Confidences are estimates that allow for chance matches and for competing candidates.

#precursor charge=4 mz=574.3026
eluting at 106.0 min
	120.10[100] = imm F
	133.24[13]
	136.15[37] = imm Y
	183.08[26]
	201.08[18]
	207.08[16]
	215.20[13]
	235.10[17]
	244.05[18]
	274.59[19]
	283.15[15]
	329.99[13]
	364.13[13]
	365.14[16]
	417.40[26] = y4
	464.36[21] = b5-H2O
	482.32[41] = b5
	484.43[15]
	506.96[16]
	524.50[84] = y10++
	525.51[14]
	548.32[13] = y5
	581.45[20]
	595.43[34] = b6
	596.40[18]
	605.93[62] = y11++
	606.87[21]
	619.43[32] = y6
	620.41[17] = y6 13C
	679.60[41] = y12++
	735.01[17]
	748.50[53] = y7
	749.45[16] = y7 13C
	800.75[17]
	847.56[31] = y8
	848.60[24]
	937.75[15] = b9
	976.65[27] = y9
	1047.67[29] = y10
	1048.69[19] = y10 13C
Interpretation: LPVTALVDQFYAEVEAMGGKR
P(correct): 99%
Chemical formula: C103H164N26O31S; Theoretical neutral mass: 2293.1777 Da; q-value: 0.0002; Observed mass: 2293.181 Da

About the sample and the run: This sample is of Methylorubrum extorquens PA1 origin. Sample details: strain: PA1; material: bacterial cells. Proteins were cut into peptides with trypsin. Acquired on Orbitrap Fusion with HCD. Fragment m/z values are accurate only to about 0.5.